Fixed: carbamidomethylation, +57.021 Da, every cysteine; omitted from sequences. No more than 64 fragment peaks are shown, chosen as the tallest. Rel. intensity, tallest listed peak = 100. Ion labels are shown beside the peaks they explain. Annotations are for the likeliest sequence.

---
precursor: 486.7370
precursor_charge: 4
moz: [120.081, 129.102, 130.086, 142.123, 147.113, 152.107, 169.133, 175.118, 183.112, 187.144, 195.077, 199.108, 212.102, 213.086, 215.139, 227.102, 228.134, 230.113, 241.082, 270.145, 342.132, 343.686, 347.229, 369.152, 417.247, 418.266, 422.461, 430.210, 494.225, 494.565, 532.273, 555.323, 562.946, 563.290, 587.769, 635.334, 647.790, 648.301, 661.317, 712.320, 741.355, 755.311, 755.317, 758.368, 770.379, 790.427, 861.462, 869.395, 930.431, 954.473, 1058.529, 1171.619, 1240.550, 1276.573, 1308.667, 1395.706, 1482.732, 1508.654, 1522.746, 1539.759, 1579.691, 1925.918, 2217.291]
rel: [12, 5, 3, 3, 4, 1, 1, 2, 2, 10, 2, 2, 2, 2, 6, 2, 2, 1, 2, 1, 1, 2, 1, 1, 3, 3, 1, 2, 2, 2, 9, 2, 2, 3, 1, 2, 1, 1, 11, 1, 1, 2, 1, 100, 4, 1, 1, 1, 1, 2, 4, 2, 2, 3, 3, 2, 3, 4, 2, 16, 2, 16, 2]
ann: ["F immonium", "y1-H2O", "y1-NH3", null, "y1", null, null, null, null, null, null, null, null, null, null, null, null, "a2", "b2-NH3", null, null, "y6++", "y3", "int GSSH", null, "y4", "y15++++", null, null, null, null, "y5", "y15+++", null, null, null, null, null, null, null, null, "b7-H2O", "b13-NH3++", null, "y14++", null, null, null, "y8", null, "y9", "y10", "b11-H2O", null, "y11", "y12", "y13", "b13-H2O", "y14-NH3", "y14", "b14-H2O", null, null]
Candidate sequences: {"QEFGSSHIKDEMHATVK": "very high, 99%"}
Modified residues: none; Monoisotopic mass: 1942.9207 Da; Matched intensity: 30%; Backbone bonds with an ion: 13 of 16; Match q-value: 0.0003; Protein: Twinfilin (LOC113495027, A0A7E5VM58); Protein's organism: Trichoplusia ni

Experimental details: Organisms in this study: Spodoptera frugiperda and Trichoplusia ni. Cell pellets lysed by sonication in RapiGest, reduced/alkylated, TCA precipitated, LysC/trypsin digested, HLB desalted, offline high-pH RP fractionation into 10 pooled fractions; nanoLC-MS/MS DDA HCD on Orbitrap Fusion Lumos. The sample: strain: High Five; material: cells; extract: tryptic peptides, high pH reversed-phase prefractionated; method: MaxQuant Andromeda peak list, HCD FTMS. Proteins were subjected to digestion with trypsin. Fragment m/z values are singly charged equivalents where a charge could be assigned, and as recorded otherwise.